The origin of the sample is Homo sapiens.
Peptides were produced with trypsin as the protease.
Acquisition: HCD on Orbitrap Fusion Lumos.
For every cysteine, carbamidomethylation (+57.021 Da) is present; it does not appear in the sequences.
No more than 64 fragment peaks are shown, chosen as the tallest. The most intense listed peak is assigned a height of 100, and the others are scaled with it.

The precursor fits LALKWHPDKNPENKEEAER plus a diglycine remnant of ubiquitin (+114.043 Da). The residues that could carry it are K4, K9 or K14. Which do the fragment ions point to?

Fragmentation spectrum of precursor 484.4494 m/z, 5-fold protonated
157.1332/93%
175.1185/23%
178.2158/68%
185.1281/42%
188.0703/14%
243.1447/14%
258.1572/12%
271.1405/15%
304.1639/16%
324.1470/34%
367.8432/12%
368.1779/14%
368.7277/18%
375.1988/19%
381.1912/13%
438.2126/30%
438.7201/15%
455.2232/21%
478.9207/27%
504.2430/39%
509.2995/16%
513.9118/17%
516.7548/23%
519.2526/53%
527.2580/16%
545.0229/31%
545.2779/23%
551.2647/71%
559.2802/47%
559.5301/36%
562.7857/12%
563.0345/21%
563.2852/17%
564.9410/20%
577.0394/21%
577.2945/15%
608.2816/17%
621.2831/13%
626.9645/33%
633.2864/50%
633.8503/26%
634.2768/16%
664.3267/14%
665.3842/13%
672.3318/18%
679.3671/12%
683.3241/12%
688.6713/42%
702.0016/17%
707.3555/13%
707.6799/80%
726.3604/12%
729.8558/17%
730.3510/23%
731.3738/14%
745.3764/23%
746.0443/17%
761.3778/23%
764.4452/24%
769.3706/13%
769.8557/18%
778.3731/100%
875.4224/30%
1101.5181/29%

The modification is located at K4, i.e. LALK(gg)WHPDKNPENKEEAER. For y13^3+ at 519.2526, y15^3+ at 626.9645 and y13^2+ at 778.3731, K4 gives a match and placement on K9 gives none. Fits K4, not K14: y13^3+ at 519.2526, y9^2+ at 551.2647 and y13^2+ at 778.3731.

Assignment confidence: 99%
Labelled peaks: 778.3731 -> y13^2+, 157.1332 -> a2, 707.6799 -> y16^3+, 551.2647 -> y9^2+, 519.2526 -> y13^3+, 633.2864 -> y5, 185.1281 -> b2, 504.2430 -> y4, 324.1470 -> internal-WH, 626.9645 -> y15^3+, 875.4224 -> y7, 438.2126 -> y7^2+, 1101.5181 -> y9, 175.1185 -> y1, 761.3778 -> y6, 745.3764 -> y17^3+, 730.3510 -> y12^2+ isotope, 455.2232 -> internal-PDKN, 564.9410 -> y14^3+, 375.1988 -> y3, 769.8557 -> y13-NH3^2+, 672.3318 -> y11^2+, 729.8558 -> y12^2+, 608.2816 -> y10^2+, 304.1639 -> y2, 243.1447 -> internal-KN, 368.1779 -> y9^3+ isotope, 769.3706 -> y13-H2O^2+, 381.1912 -> y6^2+, 367.8432 -> y9^3+, 679.3671 -> internal-LK(gg)WH